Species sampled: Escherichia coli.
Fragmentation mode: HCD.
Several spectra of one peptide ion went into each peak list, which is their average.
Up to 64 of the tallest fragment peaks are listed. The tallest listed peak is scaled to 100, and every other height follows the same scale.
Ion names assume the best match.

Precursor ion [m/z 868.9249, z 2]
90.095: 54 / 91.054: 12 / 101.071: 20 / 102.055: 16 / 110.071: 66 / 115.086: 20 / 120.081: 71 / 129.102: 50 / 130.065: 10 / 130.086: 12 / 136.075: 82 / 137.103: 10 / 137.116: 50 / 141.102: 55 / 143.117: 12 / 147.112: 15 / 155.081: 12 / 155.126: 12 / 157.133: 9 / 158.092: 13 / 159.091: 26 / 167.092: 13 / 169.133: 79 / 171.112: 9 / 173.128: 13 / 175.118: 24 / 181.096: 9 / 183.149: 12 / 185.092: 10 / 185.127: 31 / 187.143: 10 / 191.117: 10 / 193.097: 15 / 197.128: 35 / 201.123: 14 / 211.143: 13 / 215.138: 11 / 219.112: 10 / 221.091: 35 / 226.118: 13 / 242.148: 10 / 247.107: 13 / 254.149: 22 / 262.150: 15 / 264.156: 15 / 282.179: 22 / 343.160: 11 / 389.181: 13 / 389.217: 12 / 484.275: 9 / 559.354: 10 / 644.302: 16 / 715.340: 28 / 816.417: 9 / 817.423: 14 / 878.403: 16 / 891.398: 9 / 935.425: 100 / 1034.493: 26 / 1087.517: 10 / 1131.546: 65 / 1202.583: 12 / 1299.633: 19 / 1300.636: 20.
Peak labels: 136.075 = imm Y, 193.097 = a1
ID: Y[+57.0215]GLPAPVGYAC[+57.0215]TTPR[+57.0215]
Probability correct: 60%
Runners-up: n/a